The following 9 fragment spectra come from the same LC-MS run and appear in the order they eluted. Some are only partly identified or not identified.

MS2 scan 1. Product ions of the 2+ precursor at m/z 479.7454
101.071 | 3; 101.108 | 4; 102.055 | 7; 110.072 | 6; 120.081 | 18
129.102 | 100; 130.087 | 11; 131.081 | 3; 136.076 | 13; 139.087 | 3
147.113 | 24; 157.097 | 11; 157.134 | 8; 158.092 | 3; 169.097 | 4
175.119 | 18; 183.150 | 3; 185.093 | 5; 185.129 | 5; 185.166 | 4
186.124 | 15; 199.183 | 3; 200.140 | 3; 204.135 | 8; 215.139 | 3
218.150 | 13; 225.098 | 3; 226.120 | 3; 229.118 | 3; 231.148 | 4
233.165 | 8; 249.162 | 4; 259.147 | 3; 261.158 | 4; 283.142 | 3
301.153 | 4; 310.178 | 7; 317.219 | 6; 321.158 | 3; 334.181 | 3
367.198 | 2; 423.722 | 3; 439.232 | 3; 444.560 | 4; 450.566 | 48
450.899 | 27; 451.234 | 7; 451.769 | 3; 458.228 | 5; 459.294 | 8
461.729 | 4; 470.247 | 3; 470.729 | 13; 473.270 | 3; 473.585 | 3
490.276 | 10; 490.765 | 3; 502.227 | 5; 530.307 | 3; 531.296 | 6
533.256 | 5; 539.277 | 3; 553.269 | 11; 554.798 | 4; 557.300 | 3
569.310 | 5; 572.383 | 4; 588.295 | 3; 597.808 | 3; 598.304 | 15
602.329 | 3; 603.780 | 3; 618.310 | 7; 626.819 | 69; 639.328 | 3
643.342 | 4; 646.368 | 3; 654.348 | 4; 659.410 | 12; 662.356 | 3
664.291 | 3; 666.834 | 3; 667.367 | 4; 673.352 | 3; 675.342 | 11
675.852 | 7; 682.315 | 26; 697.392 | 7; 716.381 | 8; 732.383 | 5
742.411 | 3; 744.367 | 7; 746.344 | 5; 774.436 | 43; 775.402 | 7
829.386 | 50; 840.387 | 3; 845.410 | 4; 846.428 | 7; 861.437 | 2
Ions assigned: none
Matches: no reliable match
Some peaks fit a peptide that may have been co-isolated: GKDSIAAVAK, 2+, precursor 480.28. Ions: y1 147.113, b2 186.124, y2 218.150, b3 301.153, y3 317.219, y5 459.294, b7 643.342, y7 659.410, b8 742.411, y8 774.436

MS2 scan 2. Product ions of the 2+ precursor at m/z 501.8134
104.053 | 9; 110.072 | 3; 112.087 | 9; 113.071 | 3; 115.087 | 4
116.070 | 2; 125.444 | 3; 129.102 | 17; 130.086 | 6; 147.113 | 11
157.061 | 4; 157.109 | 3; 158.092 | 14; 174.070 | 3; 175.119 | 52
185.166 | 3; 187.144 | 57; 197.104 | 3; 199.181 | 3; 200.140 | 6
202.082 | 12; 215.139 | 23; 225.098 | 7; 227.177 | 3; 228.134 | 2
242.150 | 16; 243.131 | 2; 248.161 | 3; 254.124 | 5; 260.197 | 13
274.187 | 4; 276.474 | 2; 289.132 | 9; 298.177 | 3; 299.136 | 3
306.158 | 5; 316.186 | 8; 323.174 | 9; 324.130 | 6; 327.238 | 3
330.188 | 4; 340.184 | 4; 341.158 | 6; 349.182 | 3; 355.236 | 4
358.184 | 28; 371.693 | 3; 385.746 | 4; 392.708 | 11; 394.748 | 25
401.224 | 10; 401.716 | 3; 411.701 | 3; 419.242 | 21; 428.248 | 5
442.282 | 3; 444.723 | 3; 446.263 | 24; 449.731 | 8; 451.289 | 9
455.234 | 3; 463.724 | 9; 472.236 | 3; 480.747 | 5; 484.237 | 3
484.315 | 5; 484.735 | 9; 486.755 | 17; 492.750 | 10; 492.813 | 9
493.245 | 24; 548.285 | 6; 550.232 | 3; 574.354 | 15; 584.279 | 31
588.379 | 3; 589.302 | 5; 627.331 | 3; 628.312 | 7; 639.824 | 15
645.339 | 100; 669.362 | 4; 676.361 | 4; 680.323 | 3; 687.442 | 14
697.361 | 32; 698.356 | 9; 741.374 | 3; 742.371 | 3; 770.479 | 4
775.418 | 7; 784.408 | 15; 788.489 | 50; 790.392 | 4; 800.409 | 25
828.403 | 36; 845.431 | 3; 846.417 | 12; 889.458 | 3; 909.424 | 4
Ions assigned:
ion	m/z
y1	147.113
y2	248.161
y4	446.263
y5	574.354
y6	687.442
y7	788.489
y7²⁺	394.748
y8²⁺	451.289
b2	215.139
b3	316.186
y1-H2O	129.102
y1-NH3	130.086
y4-H2O	428.248
y7-H2O	770.479
y7-H2O²⁺	385.746
y8-H2O²⁺	442.282
b3-H2O	298.177
a2	187.144
precursor-H2O²⁺	492.813
Matches:
#1 TLTIKPTTK | 0.95
Another precursor seems to contribute: SNRPELMR, 2+, precursor 501.76. Ions: y1 175.119, b2 202.082, y2 306.158, b3 358.184, y3 419.242, b4 455.234, y4 548.285, b5 584.279, y5 645.339, b6 697.361, b7 828.403

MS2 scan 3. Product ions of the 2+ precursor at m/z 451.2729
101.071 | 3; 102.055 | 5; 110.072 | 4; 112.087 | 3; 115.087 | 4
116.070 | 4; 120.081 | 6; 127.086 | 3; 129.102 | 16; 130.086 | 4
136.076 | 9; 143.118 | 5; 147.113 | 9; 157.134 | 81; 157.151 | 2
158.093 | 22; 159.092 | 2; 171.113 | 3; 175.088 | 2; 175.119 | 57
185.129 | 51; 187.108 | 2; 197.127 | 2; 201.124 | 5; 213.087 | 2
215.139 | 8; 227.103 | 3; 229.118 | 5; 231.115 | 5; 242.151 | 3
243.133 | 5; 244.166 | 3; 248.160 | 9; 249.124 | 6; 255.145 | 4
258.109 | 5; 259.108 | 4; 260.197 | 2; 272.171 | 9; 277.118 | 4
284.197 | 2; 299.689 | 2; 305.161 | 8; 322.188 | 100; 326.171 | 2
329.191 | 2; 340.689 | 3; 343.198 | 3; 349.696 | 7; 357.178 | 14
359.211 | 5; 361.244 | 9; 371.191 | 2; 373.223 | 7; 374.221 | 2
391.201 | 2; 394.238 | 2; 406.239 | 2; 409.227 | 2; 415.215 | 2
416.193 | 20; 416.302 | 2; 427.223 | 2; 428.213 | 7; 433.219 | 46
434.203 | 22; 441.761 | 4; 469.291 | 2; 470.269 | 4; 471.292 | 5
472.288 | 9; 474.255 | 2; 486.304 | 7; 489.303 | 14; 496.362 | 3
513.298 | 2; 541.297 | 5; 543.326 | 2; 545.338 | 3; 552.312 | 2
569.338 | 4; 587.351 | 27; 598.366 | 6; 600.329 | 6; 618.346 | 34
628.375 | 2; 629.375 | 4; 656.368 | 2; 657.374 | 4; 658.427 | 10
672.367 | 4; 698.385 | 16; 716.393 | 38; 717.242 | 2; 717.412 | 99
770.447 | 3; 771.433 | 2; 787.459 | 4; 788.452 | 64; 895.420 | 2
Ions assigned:
ion	m/z
y1	147.113
y2	248.160
y3	361.244
y4	489.303
y5	618.346
y6	717.412
y6²⁺	359.211
y7	788.452
b2	185.129
b3	284.197
b5	541.297
y1-H2O	129.102
y1-NH3	130.086
y4-H2O	471.292
y5-H2O	600.329
y7-H2O	770.447
a2	157.134
internal QIT	343.198
internal VEQ	357.178
internal EQI	371.191
internal AVEQ	428.213
imm. Q	101.071
imm. E	102.055
Matches:
#1 LAVEQITK | 0.98

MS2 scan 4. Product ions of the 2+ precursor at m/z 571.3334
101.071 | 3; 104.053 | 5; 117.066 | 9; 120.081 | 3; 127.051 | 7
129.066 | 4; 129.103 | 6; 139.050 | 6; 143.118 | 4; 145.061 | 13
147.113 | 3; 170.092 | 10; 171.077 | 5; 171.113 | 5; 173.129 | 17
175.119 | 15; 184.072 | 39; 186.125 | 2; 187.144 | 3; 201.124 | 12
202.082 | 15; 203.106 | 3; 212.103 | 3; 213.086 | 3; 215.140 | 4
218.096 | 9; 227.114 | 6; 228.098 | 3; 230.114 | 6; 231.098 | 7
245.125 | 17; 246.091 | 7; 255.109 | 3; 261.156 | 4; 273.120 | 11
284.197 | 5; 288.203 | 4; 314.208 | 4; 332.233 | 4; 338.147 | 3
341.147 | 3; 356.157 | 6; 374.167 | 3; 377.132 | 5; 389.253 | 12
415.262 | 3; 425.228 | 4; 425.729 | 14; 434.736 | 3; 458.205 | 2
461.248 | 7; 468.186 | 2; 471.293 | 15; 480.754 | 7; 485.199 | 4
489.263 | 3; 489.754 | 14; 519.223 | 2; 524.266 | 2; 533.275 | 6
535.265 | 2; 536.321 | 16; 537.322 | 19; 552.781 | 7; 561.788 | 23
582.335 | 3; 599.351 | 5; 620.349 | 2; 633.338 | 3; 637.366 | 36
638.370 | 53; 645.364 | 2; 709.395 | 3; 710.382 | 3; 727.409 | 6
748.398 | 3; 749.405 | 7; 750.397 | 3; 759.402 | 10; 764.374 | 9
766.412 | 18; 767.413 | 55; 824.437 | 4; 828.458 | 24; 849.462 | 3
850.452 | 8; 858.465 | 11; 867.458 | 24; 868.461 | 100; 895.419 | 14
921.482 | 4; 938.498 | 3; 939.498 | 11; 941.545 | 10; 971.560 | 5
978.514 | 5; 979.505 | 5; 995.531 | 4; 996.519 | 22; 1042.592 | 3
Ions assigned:
ion	m/z
y1	147.113
y6	645.364
y7	759.402
y8	858.465
y9	971.560
y10	1042.592
b2	171.113
b3	284.197
y1-H2O	129.103
a2	143.118
Matches:
#1 VAIVNNDGVLK | 0.75
Another precursor seems to contribute: GSGATETFTIR, 2+, precursor 570.29. Ions: b2 145.061, y1 175.119, b3 202.082, b4 273.120, y2 288.203, b5 374.167, y3 389.253, y4 536.321, y5 637.366, y6 766.412, y7 867.458, y8 938.498

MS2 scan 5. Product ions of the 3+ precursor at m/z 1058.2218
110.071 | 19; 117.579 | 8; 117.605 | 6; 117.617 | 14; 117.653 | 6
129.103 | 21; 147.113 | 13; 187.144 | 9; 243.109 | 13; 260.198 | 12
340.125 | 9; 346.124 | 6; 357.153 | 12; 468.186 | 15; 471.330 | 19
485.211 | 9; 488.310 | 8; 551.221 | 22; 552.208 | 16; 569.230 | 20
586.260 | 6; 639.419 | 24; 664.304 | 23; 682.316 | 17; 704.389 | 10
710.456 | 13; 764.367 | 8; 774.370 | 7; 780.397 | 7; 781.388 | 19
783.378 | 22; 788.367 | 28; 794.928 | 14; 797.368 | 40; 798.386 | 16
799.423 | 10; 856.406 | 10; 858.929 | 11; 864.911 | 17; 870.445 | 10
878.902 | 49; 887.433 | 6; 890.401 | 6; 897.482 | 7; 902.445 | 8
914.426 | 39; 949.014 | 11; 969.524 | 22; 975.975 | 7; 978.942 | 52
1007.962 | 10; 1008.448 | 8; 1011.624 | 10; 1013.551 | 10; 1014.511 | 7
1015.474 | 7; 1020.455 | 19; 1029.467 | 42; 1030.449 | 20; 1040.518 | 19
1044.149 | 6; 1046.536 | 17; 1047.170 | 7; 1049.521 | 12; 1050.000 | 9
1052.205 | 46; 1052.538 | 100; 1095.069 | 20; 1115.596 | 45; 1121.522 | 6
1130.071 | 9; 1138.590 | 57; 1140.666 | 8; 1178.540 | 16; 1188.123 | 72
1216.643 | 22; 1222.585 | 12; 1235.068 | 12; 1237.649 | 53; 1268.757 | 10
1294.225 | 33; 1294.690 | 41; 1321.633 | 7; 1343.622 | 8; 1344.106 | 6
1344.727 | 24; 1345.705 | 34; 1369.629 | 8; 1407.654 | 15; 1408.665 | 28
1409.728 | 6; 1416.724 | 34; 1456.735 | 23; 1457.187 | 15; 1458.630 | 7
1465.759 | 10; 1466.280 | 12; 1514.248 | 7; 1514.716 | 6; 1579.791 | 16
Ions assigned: none
Matches: not identified

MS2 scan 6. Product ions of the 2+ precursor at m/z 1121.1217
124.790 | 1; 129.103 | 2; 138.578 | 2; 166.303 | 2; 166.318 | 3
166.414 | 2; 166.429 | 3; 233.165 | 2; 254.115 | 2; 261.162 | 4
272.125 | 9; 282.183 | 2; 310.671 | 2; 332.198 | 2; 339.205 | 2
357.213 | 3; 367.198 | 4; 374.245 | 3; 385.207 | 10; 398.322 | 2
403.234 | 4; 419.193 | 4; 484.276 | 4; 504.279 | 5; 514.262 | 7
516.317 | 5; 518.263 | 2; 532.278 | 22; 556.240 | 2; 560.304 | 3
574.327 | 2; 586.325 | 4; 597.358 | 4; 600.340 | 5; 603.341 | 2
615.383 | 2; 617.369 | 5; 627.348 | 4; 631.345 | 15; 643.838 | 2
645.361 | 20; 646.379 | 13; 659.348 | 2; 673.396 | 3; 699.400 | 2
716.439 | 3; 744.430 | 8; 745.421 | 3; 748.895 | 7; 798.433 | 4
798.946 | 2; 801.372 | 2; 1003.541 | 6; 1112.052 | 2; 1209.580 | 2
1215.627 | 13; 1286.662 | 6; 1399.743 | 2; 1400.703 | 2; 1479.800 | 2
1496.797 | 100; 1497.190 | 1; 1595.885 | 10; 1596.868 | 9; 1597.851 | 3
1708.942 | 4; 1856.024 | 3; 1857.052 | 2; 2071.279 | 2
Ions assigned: none
Matches: none found

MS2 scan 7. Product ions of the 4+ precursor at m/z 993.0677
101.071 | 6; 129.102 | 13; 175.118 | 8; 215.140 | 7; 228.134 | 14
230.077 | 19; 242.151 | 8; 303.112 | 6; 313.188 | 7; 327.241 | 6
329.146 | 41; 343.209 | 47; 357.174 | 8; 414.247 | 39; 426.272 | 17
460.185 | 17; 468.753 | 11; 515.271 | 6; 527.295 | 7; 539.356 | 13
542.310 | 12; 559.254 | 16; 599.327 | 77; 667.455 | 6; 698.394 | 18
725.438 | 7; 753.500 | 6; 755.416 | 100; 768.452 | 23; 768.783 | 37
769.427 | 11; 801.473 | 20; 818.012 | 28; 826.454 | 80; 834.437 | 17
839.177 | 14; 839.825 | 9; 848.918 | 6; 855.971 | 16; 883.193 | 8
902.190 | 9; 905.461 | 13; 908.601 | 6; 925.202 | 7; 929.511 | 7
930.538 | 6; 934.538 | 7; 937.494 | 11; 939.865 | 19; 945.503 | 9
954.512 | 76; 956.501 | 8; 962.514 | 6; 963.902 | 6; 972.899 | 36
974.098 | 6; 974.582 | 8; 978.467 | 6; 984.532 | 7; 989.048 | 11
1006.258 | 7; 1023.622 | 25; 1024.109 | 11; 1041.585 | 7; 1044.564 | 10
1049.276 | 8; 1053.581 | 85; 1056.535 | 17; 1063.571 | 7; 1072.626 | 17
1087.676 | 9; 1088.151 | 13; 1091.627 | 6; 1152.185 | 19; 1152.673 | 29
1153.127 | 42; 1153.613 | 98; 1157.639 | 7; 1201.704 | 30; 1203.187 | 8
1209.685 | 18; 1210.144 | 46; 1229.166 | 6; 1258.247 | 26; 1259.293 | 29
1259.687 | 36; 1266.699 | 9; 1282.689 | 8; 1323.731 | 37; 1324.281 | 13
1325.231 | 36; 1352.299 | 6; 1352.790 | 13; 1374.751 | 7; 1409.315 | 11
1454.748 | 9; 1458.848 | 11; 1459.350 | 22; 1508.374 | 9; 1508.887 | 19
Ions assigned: none
Matches: no peptide assigned

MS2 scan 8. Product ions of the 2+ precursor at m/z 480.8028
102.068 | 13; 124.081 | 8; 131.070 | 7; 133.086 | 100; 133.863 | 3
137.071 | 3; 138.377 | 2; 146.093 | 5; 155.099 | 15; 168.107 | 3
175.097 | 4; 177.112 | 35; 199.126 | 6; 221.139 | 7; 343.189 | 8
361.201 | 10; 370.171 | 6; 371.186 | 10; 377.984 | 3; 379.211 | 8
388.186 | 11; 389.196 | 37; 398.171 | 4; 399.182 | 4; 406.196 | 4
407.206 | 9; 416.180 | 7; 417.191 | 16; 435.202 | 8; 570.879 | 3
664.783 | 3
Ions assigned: none
Matches: unassigned

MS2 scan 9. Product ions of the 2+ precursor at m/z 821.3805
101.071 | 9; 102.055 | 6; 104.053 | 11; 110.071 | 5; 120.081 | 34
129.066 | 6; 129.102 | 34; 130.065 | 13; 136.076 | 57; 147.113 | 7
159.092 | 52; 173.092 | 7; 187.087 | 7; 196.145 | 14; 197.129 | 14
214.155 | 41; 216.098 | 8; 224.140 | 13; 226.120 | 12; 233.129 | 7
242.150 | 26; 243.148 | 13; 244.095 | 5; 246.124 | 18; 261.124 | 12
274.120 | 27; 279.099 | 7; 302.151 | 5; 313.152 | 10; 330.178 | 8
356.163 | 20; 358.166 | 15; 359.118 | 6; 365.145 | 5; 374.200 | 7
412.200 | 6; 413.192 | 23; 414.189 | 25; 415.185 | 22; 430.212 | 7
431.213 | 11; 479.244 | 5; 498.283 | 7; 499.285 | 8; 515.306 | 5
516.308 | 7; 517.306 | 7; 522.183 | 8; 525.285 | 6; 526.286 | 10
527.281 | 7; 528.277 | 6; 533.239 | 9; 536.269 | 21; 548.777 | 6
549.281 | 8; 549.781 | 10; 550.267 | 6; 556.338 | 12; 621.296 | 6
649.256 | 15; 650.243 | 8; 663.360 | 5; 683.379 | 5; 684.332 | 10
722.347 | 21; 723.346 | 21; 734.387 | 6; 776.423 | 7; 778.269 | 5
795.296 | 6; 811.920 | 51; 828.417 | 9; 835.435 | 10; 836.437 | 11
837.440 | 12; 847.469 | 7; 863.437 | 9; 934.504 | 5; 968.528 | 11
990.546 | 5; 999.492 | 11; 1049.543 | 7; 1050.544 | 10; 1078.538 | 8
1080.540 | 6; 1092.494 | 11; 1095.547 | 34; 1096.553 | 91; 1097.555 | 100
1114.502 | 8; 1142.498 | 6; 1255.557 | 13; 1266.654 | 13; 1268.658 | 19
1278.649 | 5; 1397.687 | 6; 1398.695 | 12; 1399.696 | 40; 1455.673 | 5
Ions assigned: none
Matches: unassigned

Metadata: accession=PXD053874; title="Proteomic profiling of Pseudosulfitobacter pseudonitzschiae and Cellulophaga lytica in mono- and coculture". The study's record names Cellulophaga lytica and Pseudosulfitobacter pseudonitzschiae. For digestion, trypsin was used. The instrument in this experiment was Orbitrap Exploris 480; ions were fragmented by HCD.